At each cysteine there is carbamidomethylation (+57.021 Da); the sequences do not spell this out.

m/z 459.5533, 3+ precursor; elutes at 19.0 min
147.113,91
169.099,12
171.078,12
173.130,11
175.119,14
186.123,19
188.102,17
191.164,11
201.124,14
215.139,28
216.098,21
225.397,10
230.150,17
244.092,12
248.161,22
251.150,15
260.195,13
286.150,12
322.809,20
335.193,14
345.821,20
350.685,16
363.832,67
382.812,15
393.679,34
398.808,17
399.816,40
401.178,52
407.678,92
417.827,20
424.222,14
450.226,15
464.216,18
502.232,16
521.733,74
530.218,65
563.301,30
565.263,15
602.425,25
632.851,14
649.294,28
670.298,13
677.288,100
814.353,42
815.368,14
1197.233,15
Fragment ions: 147.11: y1 | 230.15: y2-H2O | 248.16: y2 | 251.15: HI internal | 286.15: b2 | 335.19: y3 | 350.69: y6^2 | 401.18: b3 | 407.68: b6^2 | 424.22: y7^2 | 450.23: y4 | 464.22: b7^2 | 521.73: b8^2 | 530.22: b4 | 563.30: y5 | 649.29: a5 | 677.29: b5 | 814.35: b6
Assignment: REDEFHIDSTK
Confidence: 99%
Mods: none
Elemental formula: C58H89N17O22
Mass error: +0.9 ppm
Matched intensity: 57%
Bond coverage: 9 of 10
Order taken from the database: R1-E2

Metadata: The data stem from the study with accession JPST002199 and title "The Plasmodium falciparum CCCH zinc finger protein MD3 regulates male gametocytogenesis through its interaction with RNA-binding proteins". Recorded for this sample: organism: Plasmodium falciparum. The digesting enzyme was trypsin. Fragmentation: HCD.